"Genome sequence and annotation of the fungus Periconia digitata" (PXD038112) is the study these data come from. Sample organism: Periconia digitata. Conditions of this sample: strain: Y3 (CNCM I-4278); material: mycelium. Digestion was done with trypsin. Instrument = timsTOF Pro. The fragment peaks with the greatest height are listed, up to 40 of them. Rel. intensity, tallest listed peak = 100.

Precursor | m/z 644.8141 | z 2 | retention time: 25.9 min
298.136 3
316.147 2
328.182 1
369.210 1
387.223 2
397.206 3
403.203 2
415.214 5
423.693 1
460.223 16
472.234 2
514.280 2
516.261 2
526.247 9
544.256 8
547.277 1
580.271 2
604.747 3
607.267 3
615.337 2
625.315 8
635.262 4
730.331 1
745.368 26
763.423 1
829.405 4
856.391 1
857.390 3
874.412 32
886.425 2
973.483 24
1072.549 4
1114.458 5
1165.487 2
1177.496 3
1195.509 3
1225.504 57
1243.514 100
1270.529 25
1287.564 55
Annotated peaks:
| m/z | ion |
|---|---|
| 403.203 | y4 |
| 460.223 | y5 |
| 745.368 | y7 |
| 874.412 | y8 |
| 973.483 | y9 |
| 1072.549 | y10 |
| 316.147 | b3 |
| 415.214 | b4 |
| 544.256 | b5 |
| 829.405 | b7 |
| 886.425 | b8 |
| 856.391 | y8-H2O |
| 857.390 | y8-NH3 |
| 298.136 | b3-H2O |
| 397.206 | b4-H2O |
| 526.247 | b5-H2O |
| 625.315 | b6-H2O |
| 387.223 | a4 |
| 516.261 | a5 |
| 328.182 | internal-VVE |
Candidate peptides:
* ESVVEVWGGNGR, very strong, 99%
Elemental formula: C55H85N17O19 | Precursor error: -5.5 ppm | Explained intensity: 37% | Bond coverage: 6 of 11 | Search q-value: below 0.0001 | Taxon: Periconia digitata | Measured neutral mass: 1287.614 Da